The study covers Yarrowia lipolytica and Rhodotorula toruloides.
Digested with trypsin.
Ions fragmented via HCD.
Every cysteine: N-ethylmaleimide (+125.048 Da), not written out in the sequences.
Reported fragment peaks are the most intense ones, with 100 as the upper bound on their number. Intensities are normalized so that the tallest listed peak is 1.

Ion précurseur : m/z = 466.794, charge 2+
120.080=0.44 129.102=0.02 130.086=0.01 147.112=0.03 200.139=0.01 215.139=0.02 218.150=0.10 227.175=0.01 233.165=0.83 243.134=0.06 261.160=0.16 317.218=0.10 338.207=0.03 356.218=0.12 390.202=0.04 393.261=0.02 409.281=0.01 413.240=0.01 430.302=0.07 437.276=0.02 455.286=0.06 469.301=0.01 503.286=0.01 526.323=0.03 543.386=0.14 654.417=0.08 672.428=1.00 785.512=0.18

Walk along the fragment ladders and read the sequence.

A precursor at m/z 466.794 with charge 2+ means a neutral mass of 931.573 Da.

We read the y series from the C-terminus, starting from water plus a proton (19.018):
y1 147.112: +128.094 = K
y2 218.150: +71.038 = A
y3 317.218: +99.068 = V
y4 430.302: +113.084 = L/I
y5 543.386: +113.084 = L/I
y6 672.428: +129.042 = E
y7 785.512: +113.084 = L/I
Going from the last y ion to the whole peptide (MH+): 147.07 = F

b ions in order from the N-terminus, measured from a proton (1.007):
b2 261.160: +260.153 = a mass that would fit F + L/I
b3 390.202: +129.042 = E
b4 503.286: +113.084 = L/I

The matching sequence is FIEILVAK, which has a calculated mass of 931.574 Da. Telling L from I takes more than these masses.

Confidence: confident
Peak annotations:
y1+: 147.112
y2+: 218.150
y3+: 317.218
y4+: 430.302
y5+: 543.386
y6+: 672.428
y7+: 785.512
y7++: 393.261
b2+: 261.160
b3+: 390.202
b4+: 503.286
y1-H2O+: 129.102
y1-NH3+: 130.086
y2-H2O+: 200.139
y6-H2O+: 654.417
a2+: 233.165
int IE-CO: 215.139
int IL: 227.175
int IE: 243.134
int IEI-H2O: 338.207
int IEI: 356.218
int EILV: 455.286
int IEIL: 469.301
imm F: 120.080